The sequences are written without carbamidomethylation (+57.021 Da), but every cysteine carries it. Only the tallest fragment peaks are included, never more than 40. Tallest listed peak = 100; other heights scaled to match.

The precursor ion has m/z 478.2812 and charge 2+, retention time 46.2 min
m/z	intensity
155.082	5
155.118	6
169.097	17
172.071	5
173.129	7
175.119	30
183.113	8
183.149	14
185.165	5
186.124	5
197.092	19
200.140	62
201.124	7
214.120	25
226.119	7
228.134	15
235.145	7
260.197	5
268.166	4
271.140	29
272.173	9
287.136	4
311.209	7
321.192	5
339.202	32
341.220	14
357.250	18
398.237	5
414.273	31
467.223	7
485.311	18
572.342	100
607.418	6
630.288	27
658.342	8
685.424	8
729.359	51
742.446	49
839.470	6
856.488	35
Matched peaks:
m/z 260.197: y2 +IK
m/z 357.250: y3 +P
m/z 414.273: y4 +G
m/z 485.311: y5 +A
m/z 572.342: y6 +S
m/z 685.424: y7 +I
m/z 742.446: y8 +G
m/z 856.488: y9 +N
m/z 214.120: b2 +VN
m/z 271.140: b3 +G
m/z 839.470: y9-17
m/z 197.092: b2-17
m/z 186.124: a2
m/z 155.082: int(GP)
m/z 172.071: int(NG)
m/z 173.129: int(IS-28)
m/z 183.113: int(IS-18)
m/z 201.124: int(IS)
m/z 226.119: int(AGP)
m/z 268.166: int(GPI)
m/z 339.202: int(AGPI)
Interpretation: VNGISAGPIK - 99%
Mods: none
Monoisotopic mass: 954.5498 Da
Precursor error: -2.1 ppm
Share of listed intensity explained: 59%
Backbone bonds with an ion: 8 of 9

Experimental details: Proteolysis: trypsin. Instrument of acquisition: Q Exactive.